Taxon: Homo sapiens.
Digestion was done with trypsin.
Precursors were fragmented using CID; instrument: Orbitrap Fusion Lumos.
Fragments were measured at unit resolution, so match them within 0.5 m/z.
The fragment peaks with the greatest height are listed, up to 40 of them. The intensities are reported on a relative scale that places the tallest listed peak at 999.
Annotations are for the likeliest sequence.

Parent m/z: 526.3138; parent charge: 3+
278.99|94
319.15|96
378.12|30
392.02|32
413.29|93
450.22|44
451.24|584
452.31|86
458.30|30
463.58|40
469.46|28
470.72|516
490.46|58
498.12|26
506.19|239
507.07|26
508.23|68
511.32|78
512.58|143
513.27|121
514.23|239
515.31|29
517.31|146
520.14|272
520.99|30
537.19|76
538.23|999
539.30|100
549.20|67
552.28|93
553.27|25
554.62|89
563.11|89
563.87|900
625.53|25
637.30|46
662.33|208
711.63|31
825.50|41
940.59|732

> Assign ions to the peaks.
451.24 (y1 +K(tmtpro)) | 538.23 (y2 +S) | 637.30 (y3 +V) | 319.15 (y3^2) | 458.30 (y5^2 +YD) | 549.20 (b2 +(tmtpro)-LM) | 662.33 (b3 +I) | 825.50 (b4 +Y) | 413.29 (b4^2) | 940.59 (b5 +D) | 470.72 (b5^2) | 563.87 (b7^2 +VS) | 511.32 (b6-18^2) | 506.19 (y6-17^2 or y6-18^2) | 520.14 (b6^2 or y2-18) | 452.31 (y1 isotope) | 539.30 (y2 isotope)

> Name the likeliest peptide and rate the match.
{"(tmtpro)-LMIYDVSK(tmtpro)": 0.99}

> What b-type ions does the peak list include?
b2, b3, b4, b5 and b7.

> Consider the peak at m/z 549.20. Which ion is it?
Peak at m/z 549.20, assigned b2: the first 2 residues (LM), charge 1+.

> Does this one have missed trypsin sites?
Zero missed sites.

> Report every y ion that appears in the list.
y1, y2, y3 and y5.